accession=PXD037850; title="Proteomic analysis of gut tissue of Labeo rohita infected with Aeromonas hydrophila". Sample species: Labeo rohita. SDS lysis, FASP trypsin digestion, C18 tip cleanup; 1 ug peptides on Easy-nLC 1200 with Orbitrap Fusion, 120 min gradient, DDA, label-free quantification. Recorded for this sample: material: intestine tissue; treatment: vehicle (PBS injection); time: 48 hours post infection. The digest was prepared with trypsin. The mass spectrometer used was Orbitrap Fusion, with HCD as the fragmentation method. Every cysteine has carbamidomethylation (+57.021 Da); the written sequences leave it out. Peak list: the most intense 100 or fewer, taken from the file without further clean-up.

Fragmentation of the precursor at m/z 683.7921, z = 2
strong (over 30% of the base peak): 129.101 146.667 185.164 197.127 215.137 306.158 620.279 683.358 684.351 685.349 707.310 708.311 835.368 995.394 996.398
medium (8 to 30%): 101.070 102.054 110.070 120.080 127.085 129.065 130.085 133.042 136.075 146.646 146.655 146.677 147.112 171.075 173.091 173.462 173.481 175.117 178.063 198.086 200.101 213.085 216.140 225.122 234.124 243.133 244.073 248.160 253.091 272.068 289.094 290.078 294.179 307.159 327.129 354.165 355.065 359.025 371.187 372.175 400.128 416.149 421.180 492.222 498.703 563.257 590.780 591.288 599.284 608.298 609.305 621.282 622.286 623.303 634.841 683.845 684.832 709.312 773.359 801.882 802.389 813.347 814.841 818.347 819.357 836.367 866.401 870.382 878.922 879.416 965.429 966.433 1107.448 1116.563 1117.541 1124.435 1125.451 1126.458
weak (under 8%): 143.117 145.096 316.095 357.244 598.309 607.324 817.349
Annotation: y1 = 175.117 | y2 = 306.158 | y3 = 421.180 | y4 = 492.222 | y5 = 563.257 | y6 = 620.279 | y7 = 707.310 | y8 = 835.368 | y9 = 995.394 | y10 = 1124.435 | b2 = 243.133 | b3 = 372.175 | y8-H2O = 817.349 | y8-NH3 = 818.347 | b2-H2O = 225.122 | a1 = 102.054 | a2 = 215.137 | int. GA = 129.065 | int. GAA = 200.101 | int. EC-H2O = 272.068 | int. CQ = 289.094 | int. EC = 290.078 | immonium Q = 101.070 | immonium C(cam) = 133.042 | a2 13C = 216.140 | y2 13C = 307.159 | y6 13C = 621.282 | y6 13C2 = 622.286 | y7 13C = 708.311 | y7 13C2 = 709.312 | y8-NH3 13C = 819.357 | y8 13C = 836.367 | y9 13C = 996.398
Peptide: ELECQSGAADMR [99%]
Mods: only the fixed ones
Elemental formula: C52H87N17O22S2
Error: +3.2 ppm
Matched intensity: 48%
Cleavages seen: 10 of 11
Protein match: CDK5 regulatory subunit-associated 3 (ROHU_031331, A0A498LSG3)
Taxon: Labeo rohita
Neutral mass: 1365.570 Da